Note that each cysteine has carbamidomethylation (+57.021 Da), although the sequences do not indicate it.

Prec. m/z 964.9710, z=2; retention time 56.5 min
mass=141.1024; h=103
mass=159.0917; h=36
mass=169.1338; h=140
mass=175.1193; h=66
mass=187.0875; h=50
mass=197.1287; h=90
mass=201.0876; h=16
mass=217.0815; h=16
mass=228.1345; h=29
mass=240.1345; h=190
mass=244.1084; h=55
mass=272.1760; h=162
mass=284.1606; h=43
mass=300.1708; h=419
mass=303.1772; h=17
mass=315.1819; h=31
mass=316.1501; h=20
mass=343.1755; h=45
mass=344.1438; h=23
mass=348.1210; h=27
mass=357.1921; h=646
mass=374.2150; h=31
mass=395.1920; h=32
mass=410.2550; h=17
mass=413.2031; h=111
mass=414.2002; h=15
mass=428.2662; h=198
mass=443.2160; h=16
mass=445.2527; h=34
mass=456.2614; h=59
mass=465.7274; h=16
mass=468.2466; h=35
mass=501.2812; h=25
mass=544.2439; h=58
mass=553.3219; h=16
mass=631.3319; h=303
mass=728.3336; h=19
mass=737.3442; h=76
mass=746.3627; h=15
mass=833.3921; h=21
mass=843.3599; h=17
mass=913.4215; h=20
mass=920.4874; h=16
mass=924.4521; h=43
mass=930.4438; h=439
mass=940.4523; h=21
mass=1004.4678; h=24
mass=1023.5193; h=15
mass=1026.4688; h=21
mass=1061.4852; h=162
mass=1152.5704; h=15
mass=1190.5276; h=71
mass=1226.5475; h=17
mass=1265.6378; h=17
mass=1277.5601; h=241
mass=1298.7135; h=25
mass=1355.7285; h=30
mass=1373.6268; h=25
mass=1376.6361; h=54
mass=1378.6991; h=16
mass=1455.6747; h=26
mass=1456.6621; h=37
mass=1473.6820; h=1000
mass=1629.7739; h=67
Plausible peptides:
* LWGVPVSEMPSDWAAQR - 99%
Modifications: none
Calculated monoisotopic mass: 1927.9251 Da
Precursor error: +1.2 ppm
Cleavages seen: 15 of 16
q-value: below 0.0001
Protein match: Adrenodoxin reductase (FRAAL2849, Q0RLW0)
Position in protein: 159-175
Stretches of unproven order: L1-W2
Annotated peaks: 1473.68 y13, 357.19 b3, 930.44 y8, 300.17 b2, 631.33 y5, 1277.56 y11, 428.27 a4, 272.18 a2, 1061.49 y9, 169.13 VP-CO internal, 413.20 PVSE internal, 197.13 VP internal, 737.34 y13++, 1190.53 y10, 1629.77 y15, 175.12 y1, 456.26 b4, 544.24 PVSEM internal, 244.11 WG internal, 1376.64 y12, 343.18 WGV internal, 284.16 PVS internal, 1456.66 y13-NH3, 159.09 Imm-W, 445.25 y4, 374.22 y3, 348.12 SEM internal, 1455.67 y13-H2O, 833.39 y7, 316.15 VSE internal, 913.42 y8-NH3, 303.18 y2, 465.73 y8++, 217.08 SE internal, 746.36 y6
Likely co-fragmented peptide: IDDVIFAESMYGGGDLAR [z=2] - 344.14 b3, 443.22 b4, 1026.47 y10, 1226.55 y12, 1373.63 y13

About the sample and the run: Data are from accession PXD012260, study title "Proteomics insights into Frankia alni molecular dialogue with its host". The sample was taken from Frankia alni ACN14a. Sample conditions: strain: ACN14a. For digestion, trypsin was used. Instrument | Q Exactive.